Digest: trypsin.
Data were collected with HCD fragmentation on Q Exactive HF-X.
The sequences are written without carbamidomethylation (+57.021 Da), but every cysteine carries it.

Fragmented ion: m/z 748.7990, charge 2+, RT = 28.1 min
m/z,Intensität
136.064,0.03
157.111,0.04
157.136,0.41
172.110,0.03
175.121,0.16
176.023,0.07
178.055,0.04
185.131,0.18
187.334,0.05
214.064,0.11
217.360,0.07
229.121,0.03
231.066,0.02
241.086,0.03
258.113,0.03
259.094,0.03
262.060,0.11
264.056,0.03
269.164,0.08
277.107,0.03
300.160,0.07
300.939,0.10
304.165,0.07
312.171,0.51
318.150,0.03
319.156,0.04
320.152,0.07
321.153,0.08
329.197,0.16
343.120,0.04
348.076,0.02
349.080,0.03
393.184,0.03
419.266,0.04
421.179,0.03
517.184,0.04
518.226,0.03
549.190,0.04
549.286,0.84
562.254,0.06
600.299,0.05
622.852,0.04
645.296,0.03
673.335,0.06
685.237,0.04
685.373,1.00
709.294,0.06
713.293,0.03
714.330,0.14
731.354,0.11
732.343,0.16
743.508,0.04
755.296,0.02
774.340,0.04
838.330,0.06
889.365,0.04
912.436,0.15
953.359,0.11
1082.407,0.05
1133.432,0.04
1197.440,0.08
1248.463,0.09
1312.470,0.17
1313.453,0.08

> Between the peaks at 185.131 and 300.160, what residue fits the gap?
They sit 115.029 apart, and that matches aspartate (D) (residue mass 115.027).

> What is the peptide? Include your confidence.
ALDDEDEM[+15.9949]EEER (confidence 0.99)

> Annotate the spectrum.
157.111 (y1-H2O), 157.136 (a2), 175.121 (y1), 185.131 (b2), 300.160 (b3), 304.165 (y2), 562.254 (y4), 645.296 (y5-CH4SO), 709.294 (y5), 774.340 (y6-CH4SO), 838.330 (y6), 889.365 (y7-CH4SO), 953.359 (y7), 1082.407 (y8), 1133.432 (y9-CH4SO), 1197.440 (y9), 1248.463 (y10-CH4SO), 1312.470 (y10)

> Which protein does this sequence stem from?
ATP-dependent DNA helicase (pcrA, A0A2X0S2N2, Brochothrix thermosphacta), residues 588 to 599.